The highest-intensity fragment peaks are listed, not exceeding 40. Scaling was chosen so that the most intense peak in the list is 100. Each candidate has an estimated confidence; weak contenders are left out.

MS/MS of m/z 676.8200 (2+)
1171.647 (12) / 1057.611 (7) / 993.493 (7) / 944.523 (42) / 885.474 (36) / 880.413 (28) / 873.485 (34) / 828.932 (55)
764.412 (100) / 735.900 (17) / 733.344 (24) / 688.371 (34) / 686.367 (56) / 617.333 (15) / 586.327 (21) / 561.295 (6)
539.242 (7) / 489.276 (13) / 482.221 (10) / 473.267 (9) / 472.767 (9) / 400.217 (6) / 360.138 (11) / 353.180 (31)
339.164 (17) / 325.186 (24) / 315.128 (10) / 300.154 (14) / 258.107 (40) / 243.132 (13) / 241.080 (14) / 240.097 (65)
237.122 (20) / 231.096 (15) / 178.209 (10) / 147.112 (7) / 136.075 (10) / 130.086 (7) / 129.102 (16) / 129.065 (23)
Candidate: TEELFGDADLSR
How sure: very likely, 90%
Next best: none found
Molecular formula: C57H89N15O23; Theoretical neutral mass: 1351.6256 Da; Precursor mass error: -0.1 ppm; Cleavages seen: 5 of 11; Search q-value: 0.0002
Peaks accounted for:
880.413 y8+
733.344 y7+
231.096 b2+
360.138 b3+
993.493 y9+
561.295 y5+

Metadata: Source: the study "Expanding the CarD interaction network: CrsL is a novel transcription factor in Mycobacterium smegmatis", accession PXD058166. Sample organism: Mycolicibacterium smegmatis. Experimental condition: material: cells; genotype: ApeB-FLAG; treatment: anhydrotetracycline induction; dose: 10 ng/mL anhydrotetracycline; time: stationary phase (24 h); medium: Middlebrook 7H9 with 0.2% glycerol and 0.05% Tween 80; extract: anti-FLAG immunoprecipitation eluate. Peptides were produced with trypsin as the protease. Instrument used: Orbitrap Fusion Lumos. Fragmentation used: HCD.